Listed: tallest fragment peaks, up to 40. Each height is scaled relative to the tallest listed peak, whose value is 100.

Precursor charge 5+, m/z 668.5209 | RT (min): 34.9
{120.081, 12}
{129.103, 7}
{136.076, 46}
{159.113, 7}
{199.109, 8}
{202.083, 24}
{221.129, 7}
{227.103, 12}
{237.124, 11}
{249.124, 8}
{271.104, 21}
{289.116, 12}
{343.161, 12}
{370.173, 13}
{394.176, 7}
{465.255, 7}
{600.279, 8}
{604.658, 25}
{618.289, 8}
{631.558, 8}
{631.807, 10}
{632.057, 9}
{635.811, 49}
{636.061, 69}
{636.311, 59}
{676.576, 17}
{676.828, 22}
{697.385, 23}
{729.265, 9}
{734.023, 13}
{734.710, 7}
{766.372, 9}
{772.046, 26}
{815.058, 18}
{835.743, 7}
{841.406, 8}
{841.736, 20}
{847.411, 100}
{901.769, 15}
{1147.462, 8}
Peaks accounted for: y13 2+ = 697.385, y13 3+ = 465.255, y16 3+ +FRD = 604.658, y20 3+ = 734.023, y21 3+ +N = 772.046, y22 3+ +E = 815.058, y23 3+ +P = 847.411, y24 3+ +Y = 901.769, b2 +SN = 202.083, b3 +S = 289.116, y1-H2O = 129.103, b3-H2O = 271.104, b4-H2O = 370.173, b6-H2O = 618.289, internal PE-CO = 199.109, internal FT-CO = 221.129, internal PE = 227.103, internal FT = 249.124, immonium F = 120.081, immonium Y = 136.076
Top hit: SNSVFTYPENGTDDFRDPAKNINHQGSLSK (0.90)
Modifications: none; Formula: C143H216N42O51; Calculated monoisotopic mass: 3337.5600 Da; Explained intensity: 53%; Source protein: SH3 and cysteine-rich domain-containing protein (STAC, Q99469); Organism: Homo sapiens; Order taken from the database: S1-N2, V4-T6, G11-D14, F15-D17, P18-K30

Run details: Source species: Homo sapiens. Enzyme: trypsin. Fragmentation used: HCD.